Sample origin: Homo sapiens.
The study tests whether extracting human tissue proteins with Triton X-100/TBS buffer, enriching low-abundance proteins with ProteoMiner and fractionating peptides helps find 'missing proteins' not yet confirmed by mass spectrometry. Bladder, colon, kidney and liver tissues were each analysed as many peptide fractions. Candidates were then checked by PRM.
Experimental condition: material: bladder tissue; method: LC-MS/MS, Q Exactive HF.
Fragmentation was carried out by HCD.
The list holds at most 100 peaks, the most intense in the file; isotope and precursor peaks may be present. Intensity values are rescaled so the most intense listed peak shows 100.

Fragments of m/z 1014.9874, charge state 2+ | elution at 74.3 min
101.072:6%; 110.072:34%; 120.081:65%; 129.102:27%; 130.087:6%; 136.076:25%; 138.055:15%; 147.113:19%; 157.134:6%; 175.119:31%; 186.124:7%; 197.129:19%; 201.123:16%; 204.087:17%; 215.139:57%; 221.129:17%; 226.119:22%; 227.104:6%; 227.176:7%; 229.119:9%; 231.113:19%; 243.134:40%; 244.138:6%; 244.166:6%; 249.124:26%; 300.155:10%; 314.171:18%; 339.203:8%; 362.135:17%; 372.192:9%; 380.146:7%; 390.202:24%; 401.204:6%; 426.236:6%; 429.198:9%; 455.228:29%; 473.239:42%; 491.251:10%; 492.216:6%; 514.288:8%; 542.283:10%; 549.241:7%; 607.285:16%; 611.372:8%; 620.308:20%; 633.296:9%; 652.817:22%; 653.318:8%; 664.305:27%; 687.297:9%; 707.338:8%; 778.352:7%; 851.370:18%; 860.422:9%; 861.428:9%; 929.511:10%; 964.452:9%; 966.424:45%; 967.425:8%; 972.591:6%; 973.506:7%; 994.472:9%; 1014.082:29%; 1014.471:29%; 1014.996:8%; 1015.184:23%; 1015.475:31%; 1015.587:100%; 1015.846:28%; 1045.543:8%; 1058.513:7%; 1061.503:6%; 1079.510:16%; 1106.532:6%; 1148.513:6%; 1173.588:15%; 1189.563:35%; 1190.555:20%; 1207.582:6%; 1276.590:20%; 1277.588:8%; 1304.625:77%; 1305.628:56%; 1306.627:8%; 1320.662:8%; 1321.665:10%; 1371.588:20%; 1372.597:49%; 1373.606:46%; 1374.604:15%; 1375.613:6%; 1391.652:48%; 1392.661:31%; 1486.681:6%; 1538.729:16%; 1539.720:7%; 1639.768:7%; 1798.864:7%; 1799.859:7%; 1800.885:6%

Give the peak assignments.
607.29 [y5]; 664.31 [y6 +G]; 778.35 [y7 +N]; 966.42 [y9 +ST]; 1079.51 [y10 +I]; 1207.58 [y11 +Q]; 1304.63 [y12 +P]; 652.82 [y12^2]; 1391.65 [y13 +S]; 1538.73 [y14 +F]; 1639.77 [y15 +T]; 243.13 [b2 +EI]; 390.20 [b3 +F]; 491.25 [b4 +T]; 226.12 [y2-18]; 227.10 [y2-17]; 492.22 [y4-18]; 1061.50 [y10-18]; 1189.56 [y11-18]; 372.19 [b3-18]; 473.24 [b4-18]; 620.31 [b5-18]; 707.34 [b6-18]; 1045.54 [b9-18]; 215.14 [a2]; 201.12 [internal-IS]; 221.13 [internal-FT-28]; 231.11 [internal-FT-18]; 249.12 [internal-FT]; 339.20 [internal-PQI]; 426.24 [internal-SPQI]; 101.07 [imm. Q]; 110.07 [imm. H]; 120.08 [imm. F]; 244.14 [b2 M+1]; 653.32 [y12^2 M+1]; 967.43 [y9 M+1]; 1305.63 [y12 M+1]; 1306.63 [y12 M+2]; 1392.66 [y13 M+1]; 1539.72 [y14 M+1]

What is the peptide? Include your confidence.
EIFTFSPQISTNGPEHQP
Estimated confidence: confident, 99%

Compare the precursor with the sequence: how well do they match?
The computed m/z is 1014.9867; the error is therefore +0.7 ppm.

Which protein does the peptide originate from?
Calcium-activated chloride channel regulator 2 (CLCA2, Q9UQC9), residues 835 to 852.